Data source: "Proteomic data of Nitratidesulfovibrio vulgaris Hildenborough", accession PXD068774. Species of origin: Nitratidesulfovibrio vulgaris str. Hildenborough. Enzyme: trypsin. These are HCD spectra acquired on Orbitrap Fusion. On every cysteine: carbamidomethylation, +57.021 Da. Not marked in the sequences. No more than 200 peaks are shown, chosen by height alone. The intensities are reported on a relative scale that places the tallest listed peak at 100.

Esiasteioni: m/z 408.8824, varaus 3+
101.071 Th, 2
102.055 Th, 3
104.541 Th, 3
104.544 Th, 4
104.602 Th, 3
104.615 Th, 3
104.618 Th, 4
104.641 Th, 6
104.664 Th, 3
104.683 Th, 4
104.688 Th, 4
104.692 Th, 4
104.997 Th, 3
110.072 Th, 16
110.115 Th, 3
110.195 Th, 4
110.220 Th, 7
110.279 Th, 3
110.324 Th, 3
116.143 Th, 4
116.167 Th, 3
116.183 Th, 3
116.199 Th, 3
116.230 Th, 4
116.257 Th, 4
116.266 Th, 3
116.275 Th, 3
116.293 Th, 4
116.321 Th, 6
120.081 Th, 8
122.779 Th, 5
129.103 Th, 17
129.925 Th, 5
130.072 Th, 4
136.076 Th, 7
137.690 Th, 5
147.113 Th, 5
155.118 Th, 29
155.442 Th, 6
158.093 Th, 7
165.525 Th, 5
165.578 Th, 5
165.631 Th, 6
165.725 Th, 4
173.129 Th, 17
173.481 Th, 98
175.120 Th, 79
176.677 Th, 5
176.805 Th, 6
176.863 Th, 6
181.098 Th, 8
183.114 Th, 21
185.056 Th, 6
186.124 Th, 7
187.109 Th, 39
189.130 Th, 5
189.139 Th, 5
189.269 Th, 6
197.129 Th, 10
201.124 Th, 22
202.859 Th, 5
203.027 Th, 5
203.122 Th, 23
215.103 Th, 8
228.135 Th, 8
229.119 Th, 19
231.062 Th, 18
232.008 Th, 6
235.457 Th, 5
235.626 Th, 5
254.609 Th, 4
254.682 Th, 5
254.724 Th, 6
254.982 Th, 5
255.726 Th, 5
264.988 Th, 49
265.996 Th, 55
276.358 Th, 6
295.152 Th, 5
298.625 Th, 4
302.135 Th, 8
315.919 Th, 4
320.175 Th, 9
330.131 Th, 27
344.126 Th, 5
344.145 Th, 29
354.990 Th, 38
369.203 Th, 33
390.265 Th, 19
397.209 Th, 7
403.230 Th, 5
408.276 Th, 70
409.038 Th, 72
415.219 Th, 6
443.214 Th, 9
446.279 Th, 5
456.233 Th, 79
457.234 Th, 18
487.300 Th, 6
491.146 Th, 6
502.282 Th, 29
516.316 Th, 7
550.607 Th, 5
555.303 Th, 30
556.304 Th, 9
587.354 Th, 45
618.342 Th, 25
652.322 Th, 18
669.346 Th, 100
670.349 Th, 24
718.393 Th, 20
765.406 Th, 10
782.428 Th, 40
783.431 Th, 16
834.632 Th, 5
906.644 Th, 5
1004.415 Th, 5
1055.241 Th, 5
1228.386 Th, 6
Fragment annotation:
110.072	immonium H
158.093	y1-NH3
175.120	y1
201.124	a2
229.119	b2
295.152	y2-NH3
330.131	internal-DDV
344.145	b3
369.203	y3
415.219	a4
443.214	b4
456.233	y4
457.234	y4 isotope
555.303	y5
556.304	y5 isotope
669.346	y6
670.349	y6 isotope
765.406	y7-NH3
782.428	y7
783.431	y7 isotope
Possible sequences: {"LDDVINVSGHR": "very strong"}
Chemical formula: C51H85N17O18
Calculated mass: 1223.6258 Da
Mass error: -0.4 ppm
Cleavages seen: 8 of 10
From protein: Acetyl-coenzyme A synthetase (acsA, Q726Y7)
Residues: 526-536
Observed mass: 1223.625 Da
Order not fixed by the main ion series: L1-D2, G9-H10